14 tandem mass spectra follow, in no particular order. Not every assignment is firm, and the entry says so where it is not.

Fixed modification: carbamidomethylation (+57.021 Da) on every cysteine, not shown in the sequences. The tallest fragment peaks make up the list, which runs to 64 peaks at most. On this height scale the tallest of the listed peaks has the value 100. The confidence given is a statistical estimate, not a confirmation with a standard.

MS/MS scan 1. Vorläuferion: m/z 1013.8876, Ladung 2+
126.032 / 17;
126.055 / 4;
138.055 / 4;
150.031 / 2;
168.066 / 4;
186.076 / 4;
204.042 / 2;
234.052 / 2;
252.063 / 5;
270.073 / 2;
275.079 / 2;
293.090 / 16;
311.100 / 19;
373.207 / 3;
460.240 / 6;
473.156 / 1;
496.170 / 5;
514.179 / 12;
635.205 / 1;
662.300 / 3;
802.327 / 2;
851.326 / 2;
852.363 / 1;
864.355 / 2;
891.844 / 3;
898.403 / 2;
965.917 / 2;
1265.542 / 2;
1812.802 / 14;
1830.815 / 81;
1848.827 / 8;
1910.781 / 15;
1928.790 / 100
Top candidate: KVS(+79.97)EAS(+79.97)YHTSDSDSPEK
Reliability: possible, 40%
Other contenders: KVSEAS(+79.97)Y(+79.97)HTSDSDSPEK (unlikely, 10%); KVS(+79.97)EASY(+79.97)HTSDSDSPEK (unlikely, 10%); KVSEASY(+79.97)HT(+79.97)SDSDSPEK (unlikely, 10%)
The doubt is over which residue is modified.
Observed mass: 2025.761 Da
Identified fragments, taking the likeliest candidate: y(3) +PEK = 373.207, y(4) +S = 460.240, y(6) +SD = 662.300, y(8) +SD = 864.355, y(11) +YHT = 1265.542, y(15)-H3PO4++ = 851.326, b(16)-H3PO4++ = 891.844

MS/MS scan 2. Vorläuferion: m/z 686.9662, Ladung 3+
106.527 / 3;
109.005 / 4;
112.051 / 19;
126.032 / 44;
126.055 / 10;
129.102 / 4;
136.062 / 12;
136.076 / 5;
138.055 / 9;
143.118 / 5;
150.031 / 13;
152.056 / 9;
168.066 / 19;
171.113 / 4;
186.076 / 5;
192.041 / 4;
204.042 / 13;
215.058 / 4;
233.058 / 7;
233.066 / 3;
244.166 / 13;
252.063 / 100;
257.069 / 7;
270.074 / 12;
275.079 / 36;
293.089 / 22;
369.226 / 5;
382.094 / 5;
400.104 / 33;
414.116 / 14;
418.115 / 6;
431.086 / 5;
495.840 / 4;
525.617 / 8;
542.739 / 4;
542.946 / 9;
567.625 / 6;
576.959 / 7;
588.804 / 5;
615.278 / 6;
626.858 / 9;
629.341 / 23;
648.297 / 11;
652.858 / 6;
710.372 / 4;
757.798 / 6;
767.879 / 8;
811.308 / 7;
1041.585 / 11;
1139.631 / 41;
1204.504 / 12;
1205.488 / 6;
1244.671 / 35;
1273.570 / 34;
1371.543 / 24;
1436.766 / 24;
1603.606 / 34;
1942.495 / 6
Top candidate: YGS(+79.97)HDS(+79.97)LPRKEPYPPR
Reliability: probable, 85%
Explained intensity: 15%; Observed mass: 2057.877 Da
Identified fragments: y(3) +PPR = 369.226, y(5) +PY = 629.341, y(9) = 1139.631, y(10)++ +L = 626.858, y(11)++ +S(+79.97) = 710.372, y(12)++ +D = 767.879, y(12)-H3PO4 = 1436.766, immonium Y = 136.076

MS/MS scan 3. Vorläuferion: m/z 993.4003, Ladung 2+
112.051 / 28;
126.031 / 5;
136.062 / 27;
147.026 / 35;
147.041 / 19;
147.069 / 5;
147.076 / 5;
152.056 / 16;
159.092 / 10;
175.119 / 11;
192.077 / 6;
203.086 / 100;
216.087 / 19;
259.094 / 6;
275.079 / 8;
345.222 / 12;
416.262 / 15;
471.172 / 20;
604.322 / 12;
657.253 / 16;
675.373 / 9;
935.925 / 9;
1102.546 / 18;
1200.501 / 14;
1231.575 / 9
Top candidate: (-17.03)-QTEEWETQS(+79.97)EAGMAAVR
Reliability: likely, 75%
Other contenders: (-17.03)-QTEEWET(+79.97)QSEAGMAAVR (unlikely, 25%)
The doubt is over which residue is modified.
Observed mass: 1984.786 Da
Identified fragments, taking the likeliest candidate: y(1) +R = 175.119, y(3) +AV = 345.222, y(4) +A = 416.262, y(6) +GM = 604.322, y(11) = 1200.501, b(4) = 471.172, b(5) +W = 657.253, y(11)-H3PO4 = 1102.546, y(12)-H3PO4 = 1231.575, immonium W = 159.092

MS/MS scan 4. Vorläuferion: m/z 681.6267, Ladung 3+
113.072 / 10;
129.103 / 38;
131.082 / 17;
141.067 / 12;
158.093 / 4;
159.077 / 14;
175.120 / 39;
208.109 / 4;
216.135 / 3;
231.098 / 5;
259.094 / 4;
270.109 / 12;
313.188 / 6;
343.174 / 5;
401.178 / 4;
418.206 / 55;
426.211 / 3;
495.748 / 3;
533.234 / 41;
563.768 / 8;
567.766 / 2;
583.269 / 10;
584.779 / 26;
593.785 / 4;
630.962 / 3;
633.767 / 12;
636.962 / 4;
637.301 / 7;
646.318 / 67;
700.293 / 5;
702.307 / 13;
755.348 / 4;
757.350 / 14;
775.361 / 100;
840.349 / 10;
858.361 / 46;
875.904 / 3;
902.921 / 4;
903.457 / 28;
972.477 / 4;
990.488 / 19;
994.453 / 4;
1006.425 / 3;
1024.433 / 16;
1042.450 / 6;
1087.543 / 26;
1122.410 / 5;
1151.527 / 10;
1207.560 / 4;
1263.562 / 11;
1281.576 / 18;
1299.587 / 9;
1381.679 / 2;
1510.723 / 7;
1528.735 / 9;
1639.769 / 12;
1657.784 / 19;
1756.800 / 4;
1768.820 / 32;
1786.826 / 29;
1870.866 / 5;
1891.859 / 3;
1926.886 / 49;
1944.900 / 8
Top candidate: GTEEERSS(+79.97)PSKEIDQDR
Reliability: likely, 75%
Other contenders: GTEEERS(+79.97)SPSKEIDQDR (unlikely, 20%)
The doubt is over which residue is modified.
Observed mass: 2041.858 Da
Identified fragments, taking the likeliest candidate: y(1) +R = 175.120, y(3) +QD = 418.206, y(4) +D = 533.234, y(5) +I = 646.318, y(6) +E = 775.361, y(7) +K = 903.457, y(8) +S = 990.488, y(8)++ = 495.748, y(9) +P = 1087.543, b(2) +GT = 159.077, b(6) = 702.307, y(1)-NH3 = 158.093, y(3)-NH3 = 401.178, y(6)-H2O = 757.350, y(8)-H2O = 972.477, y(13)-H3PO4 = 1528.735, y(14)-H3PO4 = 1657.784, y(15)-H3PO4 = 1786.826, b(2)-H2O = 141.067, b(3)-H2O = 270.109, b(8)-H3PO4 = 858.361, b(10)-H3PO4 = 1042.450, b(10)-H2O = 1122.410, b(12)-H3PO4 = 1299.587, a(2) = 131.082, internal-SK = 216.135, internal-TE = 231.098, internal-EE = 259.094, internal-PSK = 313.188

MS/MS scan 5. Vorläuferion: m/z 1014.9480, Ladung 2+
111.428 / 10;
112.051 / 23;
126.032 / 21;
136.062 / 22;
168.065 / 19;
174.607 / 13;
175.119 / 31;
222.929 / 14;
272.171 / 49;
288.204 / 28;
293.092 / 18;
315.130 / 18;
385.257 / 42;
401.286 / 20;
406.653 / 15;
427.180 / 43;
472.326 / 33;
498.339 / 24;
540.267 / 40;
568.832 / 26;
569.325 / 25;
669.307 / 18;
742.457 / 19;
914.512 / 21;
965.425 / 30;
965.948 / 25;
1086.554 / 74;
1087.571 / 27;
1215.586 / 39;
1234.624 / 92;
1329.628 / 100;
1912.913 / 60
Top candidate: ASSS(+79.97)SSLNEGDGDAAQALLR
Reliability: unlikely, 25%
Other contenders: ASS(+79.97)SSSLNEGDGDAAQALLR (unlikely, 20%); ASSSS(+79.97)SLNEGDGDAAQALLR (unlikely, 20%); AS(+79.97)SSSSLNEGDGDAAQALLR (unlikely, 15%)
The doubt is over which residue is modified.
Observed mass: 2027.881 Da
Identified fragments, taking the likeliest candidate: y(1) +R = 175.119, y(2) +L = 288.204, y(3) +L = 401.286, y(4) +A = 472.326, y(7) +AAQ = 742.457, y(9) +GD = 914.512, y(11) +GD = 1086.554, y(12) +E = 1215.586, y(13) +N = 1329.628, b(4)-H3PO4 = 315.130, parent-H3PO4++ = 965.948

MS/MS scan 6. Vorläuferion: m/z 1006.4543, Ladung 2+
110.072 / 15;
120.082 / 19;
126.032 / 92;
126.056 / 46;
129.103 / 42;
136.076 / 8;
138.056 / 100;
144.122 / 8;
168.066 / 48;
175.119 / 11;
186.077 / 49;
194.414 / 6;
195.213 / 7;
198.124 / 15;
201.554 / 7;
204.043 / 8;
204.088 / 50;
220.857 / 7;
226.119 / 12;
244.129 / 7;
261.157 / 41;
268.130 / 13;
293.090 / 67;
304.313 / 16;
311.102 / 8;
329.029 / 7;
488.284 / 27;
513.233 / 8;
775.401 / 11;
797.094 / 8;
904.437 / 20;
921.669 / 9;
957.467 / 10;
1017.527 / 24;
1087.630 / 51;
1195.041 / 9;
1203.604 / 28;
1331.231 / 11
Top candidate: T(+79.97)PSDAEKWLESAENINK
Reliability: likely, 80%
Other contenders: TPS(+79.97)DAEKWLESAENINK (unlikely, 10%)
The doubt is over which residue is modified.
Observed mass: 2010.894 Da
Identified fragments, taking the likeliest candidate: y(2) +NK = 261.157, y(4) +NI = 488.284, y(7) +SAE = 775.401, y(8) +E = 904.437, y(9) +L = 1017.527, y(10) +W = 1203.604, y(1)-H2O = 129.103, y(2)-NH3 = 244.129, b(3)-H3PO4 = 268.130, parent-H3PO4++ = 957.467

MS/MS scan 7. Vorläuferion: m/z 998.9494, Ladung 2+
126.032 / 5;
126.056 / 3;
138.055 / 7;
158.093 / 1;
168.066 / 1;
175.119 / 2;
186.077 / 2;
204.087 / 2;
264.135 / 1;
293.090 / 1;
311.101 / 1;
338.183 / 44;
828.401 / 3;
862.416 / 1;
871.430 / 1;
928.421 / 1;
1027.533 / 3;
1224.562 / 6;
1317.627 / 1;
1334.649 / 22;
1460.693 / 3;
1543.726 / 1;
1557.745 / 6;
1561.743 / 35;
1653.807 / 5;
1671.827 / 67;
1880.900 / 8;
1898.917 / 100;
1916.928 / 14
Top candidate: SAS(+79.97)PPPRPAQPTNYDYR
Reliability: likely, 75%
Other contenders: S(+79.97)ASPPPRPAQPTNYDYR (unlikely, 15%)
The doubt is over which residue is modified.
Observed mass: 1995.884 Da
Identified fragments, taking the likeliest candidate: y(1) +R = 175.119, y(2) +Y = 338.183, y(7) = 928.421, y(10) +PAQ = 1224.562, y(14) = 1671.827, y(1)-NH3 = 158.093, y(12)-NH3 = 1460.693, y(13)-NH3 = 1557.745, y(14)-H2O = 1653.807, b(15)-H3PO4 = 1561.743

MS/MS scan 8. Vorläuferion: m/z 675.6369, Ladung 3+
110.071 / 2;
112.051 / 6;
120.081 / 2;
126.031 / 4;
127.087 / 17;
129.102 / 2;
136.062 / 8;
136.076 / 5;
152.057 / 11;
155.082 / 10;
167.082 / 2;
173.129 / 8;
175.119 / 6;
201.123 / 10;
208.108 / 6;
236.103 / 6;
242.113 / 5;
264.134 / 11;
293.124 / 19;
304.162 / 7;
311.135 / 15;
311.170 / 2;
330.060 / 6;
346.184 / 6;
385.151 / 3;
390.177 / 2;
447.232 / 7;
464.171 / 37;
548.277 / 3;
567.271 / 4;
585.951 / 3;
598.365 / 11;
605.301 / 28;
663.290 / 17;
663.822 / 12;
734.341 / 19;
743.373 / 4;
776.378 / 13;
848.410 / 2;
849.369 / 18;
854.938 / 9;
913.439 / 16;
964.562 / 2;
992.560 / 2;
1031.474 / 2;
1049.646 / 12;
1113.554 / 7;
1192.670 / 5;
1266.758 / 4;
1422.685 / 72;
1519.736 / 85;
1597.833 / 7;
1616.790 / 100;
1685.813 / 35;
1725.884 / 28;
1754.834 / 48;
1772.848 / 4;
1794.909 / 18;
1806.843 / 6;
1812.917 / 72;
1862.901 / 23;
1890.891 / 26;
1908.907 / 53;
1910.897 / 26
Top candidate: GPSS(+79.97)PPPPDLSHLTEEER
Reliability: probable, 95%
Explained intensity: 42%; Observed mass: 2023.889 Da
Identified fragments: y(1) +R = 175.119, y(2) +E = 304.162, y(5) +TEE = 663.290, y(6) +L = 776.378, y(7) +H = 913.439, y(9) +LS = 1113.554, y(12) +PPD = 1422.685, y(13) +P = 1519.736, y(14) +P = 1616.790, b(2) +GP = 155.082, b(3) +S = 242.113, y(9)-H2O++ = 548.277, y(15)-H3PO4 = 1685.813, y(16)-H3PO4 = 1772.848, b(4)-H3PO4 = 311.135, a(2) = 127.087, internal-LS-CO = 173.129, internal-LS = 201.123, immonium H = 110.071

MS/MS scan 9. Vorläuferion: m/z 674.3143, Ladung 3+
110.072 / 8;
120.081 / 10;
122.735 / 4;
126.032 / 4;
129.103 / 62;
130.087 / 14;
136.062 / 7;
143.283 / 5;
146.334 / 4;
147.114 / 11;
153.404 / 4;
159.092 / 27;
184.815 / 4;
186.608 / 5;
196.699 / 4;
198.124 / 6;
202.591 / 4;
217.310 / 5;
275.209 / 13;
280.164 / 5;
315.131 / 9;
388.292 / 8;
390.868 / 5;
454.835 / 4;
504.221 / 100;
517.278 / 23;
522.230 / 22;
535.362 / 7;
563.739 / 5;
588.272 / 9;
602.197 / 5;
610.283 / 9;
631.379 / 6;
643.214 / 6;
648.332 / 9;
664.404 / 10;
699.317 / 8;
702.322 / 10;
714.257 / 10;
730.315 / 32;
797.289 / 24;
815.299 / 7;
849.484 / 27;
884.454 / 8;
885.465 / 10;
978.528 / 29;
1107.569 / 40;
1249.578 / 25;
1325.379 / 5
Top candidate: KS(+79.97)TMDATVEEGQEFIKK
Reliability: likely, 75%
Other contenders: KST(+79.97)MDATVEEGQEFIKK (unlikely, 20%)
The doubt is over which residue is modified.
Observed mass: 2019.921 Da
Identified fragments, taking the likeliest candidate: y(1) +K = 147.114, y(2) +K = 275.209, y(3) +I = 388.292, y(4) +F = 535.362, y(5) +E = 664.404, y(7) +GQ = 849.484, y(8) +E = 978.528, y(9) +E = 1107.569, b(5) = 643.214, b(6) +A = 714.257, b(7) +T = 815.299, y(1)-H2O = 129.103, y(1)-NH3 = 130.087, b(2)-H3PO4 = 198.124, b(7)-H2O = 797.289, internal-EGQ = 315.131, immonium F = 120.081

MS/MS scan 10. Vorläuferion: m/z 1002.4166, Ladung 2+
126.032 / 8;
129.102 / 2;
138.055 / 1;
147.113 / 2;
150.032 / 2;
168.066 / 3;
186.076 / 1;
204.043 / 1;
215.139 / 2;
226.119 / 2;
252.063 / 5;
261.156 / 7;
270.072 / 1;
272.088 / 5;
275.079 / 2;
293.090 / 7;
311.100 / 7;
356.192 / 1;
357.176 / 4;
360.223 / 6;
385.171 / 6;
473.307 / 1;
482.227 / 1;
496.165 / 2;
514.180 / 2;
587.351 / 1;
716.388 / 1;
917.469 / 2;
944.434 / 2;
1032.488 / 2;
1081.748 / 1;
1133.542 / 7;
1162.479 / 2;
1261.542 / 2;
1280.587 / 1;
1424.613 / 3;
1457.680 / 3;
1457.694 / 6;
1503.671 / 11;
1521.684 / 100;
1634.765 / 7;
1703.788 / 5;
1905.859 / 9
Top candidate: SDS(+79.97)LPGSM(+15.99)TDSNENIVNK
Reliability: likely, 70%
Other contenders: S(+79.97)DSLPGSM(+15.99)TDSNENIVNK (unlikely, 25%)
The doubt is over which residue is modified.
Observed mass: 2002.819 Da
Identified fragments, taking the likeliest candidate: y(1) +K = 147.113, y(2) +N = 261.156, y(3) +V = 360.223, y(4) +I = 473.307, y(5) +N = 587.351, y(6) +E = 716.388, y(8) +SN = 917.469, y(9) +D = 1032.488, y(10) +T = 1133.542, y(11) +M(+15.99) = 1280.587, y(14) +PGS = 1521.684, y(15) +L = 1634.765, y(1)-H2O = 129.102, y(14)-CH4SO = 1457.680, y(14)-H2O = 1503.671, y(16)-H3PO4 = 1703.788, b(3)-H3PO4 = 272.088, b(4)-H3PO4 = 385.171, b(5)-H3PO4 = 482.227, internal-ENI = 357.176

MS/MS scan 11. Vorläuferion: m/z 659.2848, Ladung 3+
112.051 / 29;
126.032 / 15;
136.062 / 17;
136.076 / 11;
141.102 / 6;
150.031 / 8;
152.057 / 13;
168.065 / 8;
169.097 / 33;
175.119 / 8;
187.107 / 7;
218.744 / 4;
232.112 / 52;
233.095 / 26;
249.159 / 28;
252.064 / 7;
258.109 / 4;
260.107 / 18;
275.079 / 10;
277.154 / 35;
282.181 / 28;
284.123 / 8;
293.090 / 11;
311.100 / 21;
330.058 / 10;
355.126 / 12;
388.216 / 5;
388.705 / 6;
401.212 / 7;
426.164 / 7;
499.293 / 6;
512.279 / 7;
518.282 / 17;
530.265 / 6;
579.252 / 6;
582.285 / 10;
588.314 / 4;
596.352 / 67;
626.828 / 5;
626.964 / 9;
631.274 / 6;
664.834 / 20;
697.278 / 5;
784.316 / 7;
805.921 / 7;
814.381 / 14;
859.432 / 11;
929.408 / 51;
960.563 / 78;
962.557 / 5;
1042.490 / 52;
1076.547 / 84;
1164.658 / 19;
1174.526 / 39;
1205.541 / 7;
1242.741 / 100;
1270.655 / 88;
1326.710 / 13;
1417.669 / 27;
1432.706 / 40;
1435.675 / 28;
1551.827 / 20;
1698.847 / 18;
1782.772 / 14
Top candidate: EGEGAEAASPGEQS(+79.97)PPVQR
Reliability: probable, 90%
Explained intensity: 18%; Observed mass: 1974.833 Da
Identified fragments: y(1) +R = 175.119, y(4) +PVQ = 499.293, y(5) +P = 596.352, y(10) = 1174.526, y(10)-H3PO4 = 1076.547, y(10)-NH3++ = 579.252, b(4)-H2O = 355.126, b(5)-H2O = 426.164, b(8)-H2O = 697.278, b(9)-H2O = 784.316

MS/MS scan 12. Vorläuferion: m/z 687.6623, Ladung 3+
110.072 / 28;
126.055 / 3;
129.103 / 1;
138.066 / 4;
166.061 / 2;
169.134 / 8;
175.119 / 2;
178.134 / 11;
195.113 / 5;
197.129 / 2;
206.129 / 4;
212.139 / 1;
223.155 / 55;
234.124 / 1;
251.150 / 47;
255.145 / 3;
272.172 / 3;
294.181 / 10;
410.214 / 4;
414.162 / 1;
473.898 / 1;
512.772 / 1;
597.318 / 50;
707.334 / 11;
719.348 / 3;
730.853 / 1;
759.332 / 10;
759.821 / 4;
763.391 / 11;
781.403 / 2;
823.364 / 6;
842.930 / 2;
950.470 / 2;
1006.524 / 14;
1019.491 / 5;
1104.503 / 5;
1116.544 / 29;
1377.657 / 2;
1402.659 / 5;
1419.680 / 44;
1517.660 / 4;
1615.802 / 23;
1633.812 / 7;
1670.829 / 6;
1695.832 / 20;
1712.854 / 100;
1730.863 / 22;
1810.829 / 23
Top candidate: HLPPVPSNDSRPS(+79.97)PPMPR
Reliability: possible, 45%
Other contenders: HLPPVPSNDS(+79.97)RPSPPMPR (unlikely, 35%); HLPPVPS(+79.97)NDSRPSPPMPR (unlikely, 10%)
The doubt is over which residue is modified.
Observed mass: 2059.965 Da
Identified fragments, taking the likeliest candidate: y(1) +R = 175.119, y(2) +P = 272.172, y(5) +PPM = 597.318, y(9) = 1104.503, y(13) = 1517.660, y(13)++ = 759.332, y(16) +PPV = 1810.829, b(2) +HL = 251.150, y(2)-NH3 = 255.145, y(7)-H3PO4 = 763.391, y(9)-H3PO4 = 1006.524, y(13)-H3PO4 = 1419.680, y(15)-H3PO4 = 1615.802, y(16)-H3PO4 = 1712.854, a(2) = 223.155, internal-PV-CO = 169.134, internal-PP = 195.113, internal-PV = 197.129, internal-PPV = 294.181, internal-PSND = 414.162, immonium H = 110.072

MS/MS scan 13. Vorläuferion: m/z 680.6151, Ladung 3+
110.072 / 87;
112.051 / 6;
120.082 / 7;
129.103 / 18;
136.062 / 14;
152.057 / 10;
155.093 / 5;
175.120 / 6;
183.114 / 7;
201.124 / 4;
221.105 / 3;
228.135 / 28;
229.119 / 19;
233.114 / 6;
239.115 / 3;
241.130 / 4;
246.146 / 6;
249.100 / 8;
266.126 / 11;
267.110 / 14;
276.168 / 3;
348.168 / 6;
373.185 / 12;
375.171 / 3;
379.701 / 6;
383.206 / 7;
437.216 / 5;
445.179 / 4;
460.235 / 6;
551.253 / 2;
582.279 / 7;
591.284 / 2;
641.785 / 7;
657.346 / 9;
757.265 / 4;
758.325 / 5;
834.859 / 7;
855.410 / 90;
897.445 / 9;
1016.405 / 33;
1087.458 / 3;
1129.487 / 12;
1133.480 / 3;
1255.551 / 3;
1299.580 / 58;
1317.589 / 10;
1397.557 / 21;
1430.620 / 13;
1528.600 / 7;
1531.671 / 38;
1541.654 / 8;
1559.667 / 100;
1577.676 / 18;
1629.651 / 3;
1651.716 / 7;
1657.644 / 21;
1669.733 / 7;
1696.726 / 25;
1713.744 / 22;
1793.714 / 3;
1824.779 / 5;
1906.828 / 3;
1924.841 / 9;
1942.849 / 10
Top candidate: TRDAGRES(+79.97)PTMDMEHQV
Reliability: probable, 90%
Other contenders: TRDAGRESPT(+79.97)MDMEHQV (unlikely, 5%)
The doubt is over which residue is modified.
Explained intensity: 63%; Observed mass: 2038.823 Da
Identified fragments, taking the likeliest candidate: y(2) +QV = 246.146, y(3) +H = 383.206, y(6) +DME = 758.325, y(7)++ +M = 445.179, y(9) +PT = 1087.458, b(3) +TRD = 373.185, b(6) +AGR = 657.346, b(12) = 1397.557, b(13) +M = 1528.600, b(14) +E = 1657.644, y(2)-H2O = 228.135, y(2)-NH3 = 229.119, b(2)-NH3 = 241.130, b(8)-H3PO4 = 855.410, b(10)-H2O = 1133.480, b(12)-H3PO4 = 1299.580, b(13)-H3PO4 = 1430.620, b(14)-H3PO4 = 1559.667, b(15)-H3PO4 = 1696.726, b(16)-H3PO4 = 1824.779, a(14) = 1629.651, internal-EH-CO = 239.115, internal-EH-H2O = 249.100, internal-HQ = 266.126, internal-EH = 267.110, immonium H = 110.072

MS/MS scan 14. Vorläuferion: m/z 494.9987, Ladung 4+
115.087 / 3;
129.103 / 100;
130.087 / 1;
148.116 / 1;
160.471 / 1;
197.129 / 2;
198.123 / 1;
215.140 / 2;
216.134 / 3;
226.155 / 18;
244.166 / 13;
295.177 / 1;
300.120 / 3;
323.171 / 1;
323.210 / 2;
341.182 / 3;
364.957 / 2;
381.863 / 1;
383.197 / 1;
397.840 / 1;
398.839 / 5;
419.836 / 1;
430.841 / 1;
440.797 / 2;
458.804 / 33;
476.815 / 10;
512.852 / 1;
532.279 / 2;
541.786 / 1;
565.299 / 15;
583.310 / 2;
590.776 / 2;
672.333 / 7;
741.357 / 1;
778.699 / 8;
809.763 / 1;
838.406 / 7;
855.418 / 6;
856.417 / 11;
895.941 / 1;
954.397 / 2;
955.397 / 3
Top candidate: not identified
Observed mass: 1975.966 Da

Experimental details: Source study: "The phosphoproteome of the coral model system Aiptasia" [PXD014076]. Sample species: Exaiptasia diaphana. Proteolysis was carried out with trypsin. Fragments with a clear isotope pattern were recalculated as singly charged ions.